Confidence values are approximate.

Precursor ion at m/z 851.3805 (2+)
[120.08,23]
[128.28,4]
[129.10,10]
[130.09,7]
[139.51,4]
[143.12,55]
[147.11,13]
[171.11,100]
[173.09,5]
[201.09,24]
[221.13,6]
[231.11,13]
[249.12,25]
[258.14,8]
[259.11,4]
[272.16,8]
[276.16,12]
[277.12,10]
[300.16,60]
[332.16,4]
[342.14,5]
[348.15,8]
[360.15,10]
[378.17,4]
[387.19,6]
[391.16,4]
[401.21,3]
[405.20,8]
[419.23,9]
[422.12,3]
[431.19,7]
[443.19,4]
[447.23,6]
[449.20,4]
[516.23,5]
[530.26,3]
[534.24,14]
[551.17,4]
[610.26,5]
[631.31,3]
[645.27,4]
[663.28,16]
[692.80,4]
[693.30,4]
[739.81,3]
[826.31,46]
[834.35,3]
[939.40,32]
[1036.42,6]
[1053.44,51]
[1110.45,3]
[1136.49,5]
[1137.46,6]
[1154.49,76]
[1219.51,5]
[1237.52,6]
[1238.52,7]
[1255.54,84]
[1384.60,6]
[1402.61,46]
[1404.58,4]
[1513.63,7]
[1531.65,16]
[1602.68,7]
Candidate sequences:
1) VAEFTTNLM[+31.9898]EEEEK (confidence 0.90)
Bond coverage: 13 of 13
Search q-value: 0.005
Observed mass: 1700.746 Da
Peak labels:
F immonium	120.08
y1-H2O	129.10
y1-NH3	130.09
a2	143.12
y1	147.11
b2	171.11
int AE-CO	173.09
int AE	201.09
int FT-CO	221.13
int FT-H2O	231.11
int FT	249.12
y2-H2O	258.14
int EF-H2O	259.11
a3	272.16
y2	276.16
int EF	277.12
b3	300.16
int AEF	348.15
int EFT-H2O	360.15
int EFT	378.17
y3-H2O	387.19
int NLM[+31.9898]	391.16
y3	405.20
a4	419.23
int M[+31.9898]EE	422.12
b4	447.23
int AEFT	449.20
y4-H2O	516.23
b5-H2O	530.26
y4	534.24
int M[+31.9898]EEE	551.17
b6-H2O	631.31
y5-H2O	645.27
y5	663.28
y11-H2O^2+	692.80
y11-NH3^2+	693.30
y6	826.31
y7	939.40
y8-NH3	1036.42
y8	1053.44
y9-H2O	1136.49
y9-NH3	1137.46
y9	1154.49
y10-H2O	1237.52
y10-H2O isotope	1238.52
y10	1255.54
y11-H2O	1384.60
y11	1402.61
y12-H2O	1513.63
y12	1531.65
y13	1602.68

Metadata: Protease for the digest: trypsin. Fragmentation mode: HCD.